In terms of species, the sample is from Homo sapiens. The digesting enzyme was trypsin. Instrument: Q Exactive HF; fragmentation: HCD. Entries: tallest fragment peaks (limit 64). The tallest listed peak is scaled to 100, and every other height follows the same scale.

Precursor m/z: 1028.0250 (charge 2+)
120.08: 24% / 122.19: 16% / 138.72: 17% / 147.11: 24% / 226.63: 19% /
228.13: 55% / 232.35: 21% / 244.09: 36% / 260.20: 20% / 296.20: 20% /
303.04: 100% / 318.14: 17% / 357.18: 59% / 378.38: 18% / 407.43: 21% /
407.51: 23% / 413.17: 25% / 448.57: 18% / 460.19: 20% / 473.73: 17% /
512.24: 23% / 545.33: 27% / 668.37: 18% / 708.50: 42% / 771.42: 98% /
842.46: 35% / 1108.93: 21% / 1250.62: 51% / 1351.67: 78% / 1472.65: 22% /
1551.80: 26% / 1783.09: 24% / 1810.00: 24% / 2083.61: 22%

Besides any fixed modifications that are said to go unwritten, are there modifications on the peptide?
No reportable modification.

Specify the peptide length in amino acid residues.
It contains 19 residues.

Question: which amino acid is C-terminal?
Lysine, K.

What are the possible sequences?
LNEFSITGSTYAPEGEVLK
Certainty: 99%

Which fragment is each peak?
m/z 771.42: y7
m/z 1351.67: y13
m/z 357.18: b3
m/z 228.13: b2
m/z 1250.62: y12
m/z 244.09: internal-NE
m/z 842.46: y8
m/z 545.33: y5
m/z 1551.80: y15
m/z 413.17: internal-PEGE
m/z 120.08: imm. F
m/z 147.11: y1
m/z 512.24: internal-PEGEV
m/z 260.20: y2